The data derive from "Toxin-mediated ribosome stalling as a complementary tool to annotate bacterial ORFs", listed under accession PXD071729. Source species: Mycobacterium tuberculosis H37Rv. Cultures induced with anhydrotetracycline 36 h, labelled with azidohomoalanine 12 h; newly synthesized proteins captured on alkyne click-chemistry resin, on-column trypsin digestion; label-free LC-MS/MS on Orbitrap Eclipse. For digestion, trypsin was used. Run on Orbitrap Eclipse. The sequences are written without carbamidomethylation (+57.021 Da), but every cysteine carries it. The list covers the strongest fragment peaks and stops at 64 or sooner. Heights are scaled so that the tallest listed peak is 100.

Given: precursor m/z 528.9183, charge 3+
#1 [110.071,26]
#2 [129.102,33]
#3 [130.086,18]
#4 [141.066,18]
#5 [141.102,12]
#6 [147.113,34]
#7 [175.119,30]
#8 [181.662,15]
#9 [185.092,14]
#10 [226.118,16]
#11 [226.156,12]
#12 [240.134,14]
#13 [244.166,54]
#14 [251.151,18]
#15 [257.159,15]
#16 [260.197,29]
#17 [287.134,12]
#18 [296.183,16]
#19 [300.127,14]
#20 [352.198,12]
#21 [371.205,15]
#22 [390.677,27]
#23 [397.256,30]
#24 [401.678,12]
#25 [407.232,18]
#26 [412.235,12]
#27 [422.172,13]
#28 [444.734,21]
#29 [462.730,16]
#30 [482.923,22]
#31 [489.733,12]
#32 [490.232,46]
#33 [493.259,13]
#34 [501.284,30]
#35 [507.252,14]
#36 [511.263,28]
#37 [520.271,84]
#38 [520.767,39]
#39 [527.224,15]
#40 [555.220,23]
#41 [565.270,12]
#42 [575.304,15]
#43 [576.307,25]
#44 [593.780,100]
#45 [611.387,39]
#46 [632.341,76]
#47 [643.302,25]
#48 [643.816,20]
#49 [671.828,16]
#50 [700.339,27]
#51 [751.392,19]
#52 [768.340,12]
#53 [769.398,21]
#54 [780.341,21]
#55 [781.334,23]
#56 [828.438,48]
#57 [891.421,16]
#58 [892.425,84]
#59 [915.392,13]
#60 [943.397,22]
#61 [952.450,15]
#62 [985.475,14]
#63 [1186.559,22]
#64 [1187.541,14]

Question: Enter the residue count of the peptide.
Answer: 17 residues in total.

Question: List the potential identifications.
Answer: GGAGGVGGSSEHPQYPK (0.99)

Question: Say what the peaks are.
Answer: immonium H 110.071; y1-H2O 129.102; y1-NH3 130.086; y1 147.113; y2-H2O 226.156; y2 244.166; b5 300.127; y3 407.232; y10++ 565.270; y11++ 593.780; y5 632.341; y12++ 643.302; y13++ 671.828; y14++ 700.339; y6 769.398; y8 985.475; y11 1186.559
Likely co-fragmented peptide: QTGCTIHLK (2+, m/z 529.28): y2 260.197; b3 287.134; y3 397.256; y5 611.387; y7 828.438